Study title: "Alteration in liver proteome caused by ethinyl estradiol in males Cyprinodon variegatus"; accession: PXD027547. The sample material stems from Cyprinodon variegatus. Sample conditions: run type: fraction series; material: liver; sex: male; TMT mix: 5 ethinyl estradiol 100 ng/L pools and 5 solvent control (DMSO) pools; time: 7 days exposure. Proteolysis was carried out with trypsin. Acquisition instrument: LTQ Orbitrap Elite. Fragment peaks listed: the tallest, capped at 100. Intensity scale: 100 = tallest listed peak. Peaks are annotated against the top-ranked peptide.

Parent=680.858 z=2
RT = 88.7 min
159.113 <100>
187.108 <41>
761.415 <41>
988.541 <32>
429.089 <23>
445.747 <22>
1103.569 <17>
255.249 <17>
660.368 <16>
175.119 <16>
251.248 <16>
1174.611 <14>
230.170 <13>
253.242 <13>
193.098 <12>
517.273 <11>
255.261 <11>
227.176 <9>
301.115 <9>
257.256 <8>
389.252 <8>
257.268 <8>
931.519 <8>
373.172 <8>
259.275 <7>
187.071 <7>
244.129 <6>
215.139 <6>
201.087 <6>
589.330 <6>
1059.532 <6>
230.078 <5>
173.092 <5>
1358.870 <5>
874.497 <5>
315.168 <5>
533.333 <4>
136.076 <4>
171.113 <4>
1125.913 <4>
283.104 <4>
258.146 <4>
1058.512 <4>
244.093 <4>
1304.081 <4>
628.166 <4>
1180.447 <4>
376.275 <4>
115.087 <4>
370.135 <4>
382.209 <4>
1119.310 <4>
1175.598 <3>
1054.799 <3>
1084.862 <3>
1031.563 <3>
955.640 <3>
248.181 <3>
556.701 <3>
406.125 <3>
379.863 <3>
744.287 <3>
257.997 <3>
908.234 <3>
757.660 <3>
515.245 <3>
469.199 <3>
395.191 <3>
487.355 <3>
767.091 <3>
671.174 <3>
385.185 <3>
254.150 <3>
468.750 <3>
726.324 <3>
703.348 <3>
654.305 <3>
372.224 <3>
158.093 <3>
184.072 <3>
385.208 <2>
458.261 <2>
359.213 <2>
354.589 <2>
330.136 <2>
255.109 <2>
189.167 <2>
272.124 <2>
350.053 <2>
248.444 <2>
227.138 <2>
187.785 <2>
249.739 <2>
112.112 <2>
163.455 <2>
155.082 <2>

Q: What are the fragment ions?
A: internal TA-18 155.082, y1-17 158.093, a2 159.113, internal VA 171.113, internal TA 173.092, y1 175.119, internal AD 187.071, b2 187.108, internal AE 201.087, internal IT 215.139, internal DGG 230.078, internal ADG 244.093, internal TAA 244.129, b3 258.146, internal AAE 272.124, internal ADGG 301.115, y3-17 372.224, b4 373.172, internal AAEL 385.208, y3 389.252, b6-18 469.199, y5 589.330, y6 660.368, y7 761.415, y8 874.497, y9 931.519, y10 988.541, y11 1103.569, y12 1174.611

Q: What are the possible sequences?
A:
1. SVADGGITAAELTR: secure

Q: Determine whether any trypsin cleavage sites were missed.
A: Zero missed sites.

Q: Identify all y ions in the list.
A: y1, y3, y5, y6, y7, y8, y9, y10, y11 and y12.